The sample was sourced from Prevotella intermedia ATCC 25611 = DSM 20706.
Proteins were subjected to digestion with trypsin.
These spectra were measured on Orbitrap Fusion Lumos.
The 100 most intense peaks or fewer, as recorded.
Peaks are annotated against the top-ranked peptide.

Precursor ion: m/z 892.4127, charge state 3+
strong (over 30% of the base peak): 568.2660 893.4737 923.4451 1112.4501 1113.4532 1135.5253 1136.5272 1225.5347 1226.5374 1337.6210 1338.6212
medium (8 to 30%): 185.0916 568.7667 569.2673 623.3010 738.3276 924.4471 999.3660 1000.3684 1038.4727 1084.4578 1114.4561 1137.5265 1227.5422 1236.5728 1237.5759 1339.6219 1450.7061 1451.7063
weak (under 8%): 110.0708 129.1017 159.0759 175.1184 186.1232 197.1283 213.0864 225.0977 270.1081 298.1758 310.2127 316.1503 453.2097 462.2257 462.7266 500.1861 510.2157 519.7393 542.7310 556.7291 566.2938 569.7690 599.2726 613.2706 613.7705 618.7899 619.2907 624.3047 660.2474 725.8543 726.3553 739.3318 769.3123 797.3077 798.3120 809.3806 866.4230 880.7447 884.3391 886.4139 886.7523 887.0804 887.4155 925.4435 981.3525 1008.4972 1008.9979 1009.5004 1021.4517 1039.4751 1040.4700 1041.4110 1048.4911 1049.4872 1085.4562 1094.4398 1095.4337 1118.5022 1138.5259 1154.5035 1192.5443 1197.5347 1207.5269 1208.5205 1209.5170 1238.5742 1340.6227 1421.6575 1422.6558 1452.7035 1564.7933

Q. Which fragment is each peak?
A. 175.1184 = y1 +R, 510.2157 = y3 +LC[+119.0041], 623.3010 = y4 +I, 738.3276 = y5 +D, 866.4230 = y6 +K, 923.4451 = y7 +G, 462.2257 = y7(2+), 1038.4727 = y8 +D, 519.7393 = y8(2+), 1135.5253 = y9 +P, 568.2660 = y9(2+), 1236.5728 = y10 +T, 618.7899 = y10(2+), 1337.6210 = y11 +T, 1450.7061 = y12 +I, 725.8543 = y12(2+), 1008.4972 = y17(2+), 159.0759 = b2 +AS, 660.2474 = b6, 797.3077 = b7 +H, 884.3391 = b8 +S, 999.3660 = b9 +D, 500.1861 = b9(2+), 1112.4501 = b10 +I, 556.7291 = b10(2+), 1225.5347 = b11 +I, 613.2706 = b11(2+), 1021.4517 = y8-NH3, 1118.5022 = y9-NH3, 270.1081 = b3-H2O, 981.3525 = b9-H2O, 1094.4398 = b10-H2O, 1095.4337 = b10-NH3, 1207.5269 = b11-H2O, 1421.6575 = b13-H2O, 769.3123 = a7, 1084.4578 = a10, 1197.5347 = a11, 886.4139 = p-H2O(3+), 185.0916 = int. PD-CO, 186.1232 = int. GK, 213.0864 = int. PD, 225.0977 = int. HS, 316.1503 = int. SDI, 453.2097 = int. HSDI, 110.0708 = H immonium, 462.7266 = y7(2+)+i, 568.7667 = y9(2+)+i, 569.2673 = y9(2+)+2i, 569.7690 = y9(2+)+3i, 613.7705 = b11(2+)+i, 619.2907 = y10(2+)+i, 624.3047 = y4+i, 726.3553 = y12(2+)+i, 739.3318 = y5+i, 798.3120 = b7+i, 886.7523 = p-H2O(3+)+i, 887.0804 = p-H2O(3+)+2i, 887.4155 = p-H2O(3+)+3i, 924.4471 = y7+i, 925.4435 = y7+2i, 1000.3684 = b9+i, 1008.9979 = y17(2+)+i, 1009.5004 = y17(2+)+2i, 1039.4751 = y8+i, 1040.4700 = y8+2i, 1085.4562 = a10+i, 1113.4532 = b10+i, 1114.4561 = b10+2i, 1136.5272 = y9+i, 1137.5265 = y9+2i, 1138.5259 = y9+3i, 1208.5205 = b11-H2O+i, 1209.5170 = b11-H2O+2i, 1226.5374 = b11+i, 1227.5422 = b11+2i, 1237.5759 = y10+i, 1238.5742 = y10+2i, 1338.6212 = y11+i, 1339.6219 = y11+2i, 1340.6227 = y11+3i, 1422.6558 = b13-H2O+i, 1451.7063 = y12+i, 1452.7035 = y12+2i

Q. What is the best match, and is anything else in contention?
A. ASEENEHSDIIITTPDGKDILC[+119.0041]R, 90%

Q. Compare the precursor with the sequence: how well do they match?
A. Error in ppm: -1.9 (calculated m/z 892.4144).

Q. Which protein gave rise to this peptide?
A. Phosphatidylserine decarboxylase (CLI71_05290, A0A0H5BKG5), residues 144 to 166 (shared; other genes: 5).